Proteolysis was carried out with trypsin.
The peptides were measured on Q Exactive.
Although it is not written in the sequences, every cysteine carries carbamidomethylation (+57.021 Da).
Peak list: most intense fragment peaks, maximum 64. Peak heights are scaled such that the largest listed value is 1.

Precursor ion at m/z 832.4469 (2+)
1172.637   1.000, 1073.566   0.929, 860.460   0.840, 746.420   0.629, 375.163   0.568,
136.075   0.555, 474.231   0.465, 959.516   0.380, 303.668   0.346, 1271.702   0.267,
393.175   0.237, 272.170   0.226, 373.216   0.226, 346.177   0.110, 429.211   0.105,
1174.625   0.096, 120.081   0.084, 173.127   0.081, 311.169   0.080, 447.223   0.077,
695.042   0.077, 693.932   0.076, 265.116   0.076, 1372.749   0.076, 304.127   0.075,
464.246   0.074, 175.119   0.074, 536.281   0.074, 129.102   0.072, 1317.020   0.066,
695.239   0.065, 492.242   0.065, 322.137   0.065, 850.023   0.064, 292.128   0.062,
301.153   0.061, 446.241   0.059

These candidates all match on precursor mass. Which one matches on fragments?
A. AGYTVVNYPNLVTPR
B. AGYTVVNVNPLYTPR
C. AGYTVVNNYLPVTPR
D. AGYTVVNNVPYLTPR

Option B. b and y ions that find a matching peak: 11 for A, 14 for B, 11 for C and 12 for D.

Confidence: 0.99
Ion assignments: 175.119 (y1) | 272.170 (y2) | 373.216 (y3) | 536.281 (y4) | 746.420 (y6) | 860.460 (y7) | 959.516 (y8) | 1073.566 (y9) | 1172.637 (y10) | 1271.702 (y11) | 1372.749 (y12) | 292.128 (b3) | 393.175 (b4) | 492.242 (b5) | 375.163 (b4-H2O) | 474.231 (b5-H2O) | 464.246 (a5) | 265.116 (int. YT) | 304.127 (int. GYT-H2O) | 311.169 (int. VNP) | 322.137 (int. GYT) | 136.075 (immonium Y)